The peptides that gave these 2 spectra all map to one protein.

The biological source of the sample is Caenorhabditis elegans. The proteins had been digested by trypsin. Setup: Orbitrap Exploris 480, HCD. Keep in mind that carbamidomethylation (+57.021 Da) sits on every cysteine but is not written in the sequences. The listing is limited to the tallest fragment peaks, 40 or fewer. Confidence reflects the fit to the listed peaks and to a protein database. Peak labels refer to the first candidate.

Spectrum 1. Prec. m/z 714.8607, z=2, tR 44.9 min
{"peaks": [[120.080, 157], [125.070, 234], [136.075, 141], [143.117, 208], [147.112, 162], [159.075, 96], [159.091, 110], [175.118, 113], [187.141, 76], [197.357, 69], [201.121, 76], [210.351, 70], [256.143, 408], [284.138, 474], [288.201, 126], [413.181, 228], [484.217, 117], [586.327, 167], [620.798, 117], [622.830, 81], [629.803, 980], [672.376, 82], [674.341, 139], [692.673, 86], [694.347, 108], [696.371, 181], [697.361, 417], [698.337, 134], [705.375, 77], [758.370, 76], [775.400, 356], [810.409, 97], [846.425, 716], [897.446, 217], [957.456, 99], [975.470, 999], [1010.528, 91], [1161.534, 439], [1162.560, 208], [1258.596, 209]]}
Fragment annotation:
175.12  y_1 +R
288.20  y_2 +L
674.34  y_5 +EQE
846.43  y_7 +AT
975.47  y_8 +E
1161.53  y_9 +W
1258.60  y_10 +P
629.80  y_10++
758.37  y_6-NH3
957.46  y_8-H2O
620.80  y_10-H2O++
143.12  a_2
256.14  int PW-CO
284.14  int PW
413.18  int PWE
484.22  int PWEA
159.09  imm W
Assignment: GLPWEATEQELR
Probability correct: 99%
Other possibilities: nothing close

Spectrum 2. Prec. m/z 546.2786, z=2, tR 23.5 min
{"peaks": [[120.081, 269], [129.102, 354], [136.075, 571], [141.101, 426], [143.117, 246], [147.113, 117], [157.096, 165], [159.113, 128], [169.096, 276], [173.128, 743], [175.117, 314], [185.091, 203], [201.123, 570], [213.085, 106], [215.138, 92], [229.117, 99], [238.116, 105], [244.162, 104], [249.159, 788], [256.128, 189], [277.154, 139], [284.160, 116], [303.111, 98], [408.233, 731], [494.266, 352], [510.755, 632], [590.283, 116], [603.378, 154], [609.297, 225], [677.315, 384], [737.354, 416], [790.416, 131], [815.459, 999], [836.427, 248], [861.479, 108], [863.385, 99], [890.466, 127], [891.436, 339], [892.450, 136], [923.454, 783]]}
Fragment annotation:
175.12  y_1 +R
494.27  y_4 +YGV
609.30  y_5 +D
737.35  y_6 +Q
836.43  y_7 +V
923.45  y_8 +S
510.76  y_9++ +P
169.10  b_2 +AP
256.13  b_3 +S
238.12  b_3-H2O
141.10  a_2
284.16  int PSV
136.08  imm Y
Assignment: APSVQDYGVR
Probability correct: 99%
Other possibilities: nothing close

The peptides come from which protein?
RRM domain-containing protein (hrpf-1, Q9BIB7).

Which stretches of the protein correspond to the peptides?
GLPWEATEQELR (11-22), APSVQDYGVR (265-274).

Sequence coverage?
The coverage comes to 22 of 549 residues, or 4%.